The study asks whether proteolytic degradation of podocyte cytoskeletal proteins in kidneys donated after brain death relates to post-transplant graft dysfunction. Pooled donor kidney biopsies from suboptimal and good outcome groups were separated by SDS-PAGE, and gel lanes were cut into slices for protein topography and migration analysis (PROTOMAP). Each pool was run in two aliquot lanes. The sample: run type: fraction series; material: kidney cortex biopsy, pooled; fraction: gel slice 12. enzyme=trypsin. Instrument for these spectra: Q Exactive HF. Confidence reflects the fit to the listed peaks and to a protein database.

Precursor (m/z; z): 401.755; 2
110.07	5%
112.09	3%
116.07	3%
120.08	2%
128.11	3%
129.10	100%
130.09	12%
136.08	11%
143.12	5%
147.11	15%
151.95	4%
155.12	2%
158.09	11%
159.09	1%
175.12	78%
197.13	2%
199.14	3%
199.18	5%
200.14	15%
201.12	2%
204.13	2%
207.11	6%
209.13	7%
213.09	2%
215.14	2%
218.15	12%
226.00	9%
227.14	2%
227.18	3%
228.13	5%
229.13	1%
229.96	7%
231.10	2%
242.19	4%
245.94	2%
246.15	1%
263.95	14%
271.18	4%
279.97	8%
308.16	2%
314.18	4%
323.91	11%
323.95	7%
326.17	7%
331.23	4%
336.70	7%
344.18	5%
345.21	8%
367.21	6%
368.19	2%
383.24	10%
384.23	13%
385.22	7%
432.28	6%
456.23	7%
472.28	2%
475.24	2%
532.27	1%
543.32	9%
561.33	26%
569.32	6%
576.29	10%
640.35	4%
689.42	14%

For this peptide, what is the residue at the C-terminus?
The residue is lysine (K).

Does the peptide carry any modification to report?
No, nothing to report.

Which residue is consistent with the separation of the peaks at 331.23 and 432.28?
With a residue mass of 101.05, threonine (T) matches the gap of 101.05.

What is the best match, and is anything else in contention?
{"LKETLAK": "99%"}

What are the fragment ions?
129.10  y1-18
561.33  y5
200.14  y2-18
147.11  y1
689.42  y6
218.15  y2
130.09  y1-17
543.32  y5-18
345.21  y6(2+)
336.70  y6-17(2+)
326.17  int ETL-18
432.28  y4
344.18  int ETL
331.23  y3
242.19  b2
201.12  y2-17
472.28  b4

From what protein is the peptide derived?
Protein FAM98A (FAM98A, Q8NCA5), residues 175 to 181.

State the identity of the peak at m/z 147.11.
For m/z 147.11, the assignment is y1: the last residue (K), charge 1+.